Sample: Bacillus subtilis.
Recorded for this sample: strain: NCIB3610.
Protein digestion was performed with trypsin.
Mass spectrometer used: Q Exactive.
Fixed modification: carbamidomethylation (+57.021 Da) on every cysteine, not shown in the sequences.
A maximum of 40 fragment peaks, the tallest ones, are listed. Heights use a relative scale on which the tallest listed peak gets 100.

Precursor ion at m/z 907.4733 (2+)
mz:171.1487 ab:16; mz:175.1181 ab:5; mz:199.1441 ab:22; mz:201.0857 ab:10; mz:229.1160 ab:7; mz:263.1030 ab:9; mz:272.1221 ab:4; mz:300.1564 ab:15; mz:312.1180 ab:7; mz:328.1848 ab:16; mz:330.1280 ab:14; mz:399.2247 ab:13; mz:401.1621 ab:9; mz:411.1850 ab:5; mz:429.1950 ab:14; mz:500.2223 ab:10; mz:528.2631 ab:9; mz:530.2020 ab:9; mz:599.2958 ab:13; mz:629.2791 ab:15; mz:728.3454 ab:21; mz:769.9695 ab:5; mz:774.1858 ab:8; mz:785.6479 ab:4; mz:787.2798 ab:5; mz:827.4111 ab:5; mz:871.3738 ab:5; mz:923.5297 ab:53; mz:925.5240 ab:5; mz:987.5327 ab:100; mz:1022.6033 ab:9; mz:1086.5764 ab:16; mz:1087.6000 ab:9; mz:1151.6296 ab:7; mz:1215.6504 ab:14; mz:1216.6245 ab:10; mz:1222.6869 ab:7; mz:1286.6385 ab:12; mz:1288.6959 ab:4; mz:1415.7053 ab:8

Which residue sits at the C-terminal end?
R (arginine).

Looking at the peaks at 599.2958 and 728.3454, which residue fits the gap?
They sit 129.0496 apart, and that matches glutamate (E) (residue mass 129.0426).

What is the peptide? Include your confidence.
1. VVEAEAEVPLAM(ox)AEALR 99%

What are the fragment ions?
171.1487: a2, 175.1181: y1, 199.1441: b2, 201.0857: internal EA, 229.1160: internal VE, 272.1221: internal AEA, 300.1564: internal VEA, 312.1180: internal EAE-H2O, 328.1848: b3, 330.1280: internal EAE, 399.2247: b4, 401.1621: internal EAEA, 429.1950: internal VEAE, 528.2631: b5, 599.2958: b6, 728.3454: b7, 827.4111: b8, 923.5297: y9-CH4SO, 987.5327: y9, 1086.5764: y10, 1151.6296: y11-CH4SO, 1215.6504: y11, 1415.7053: y13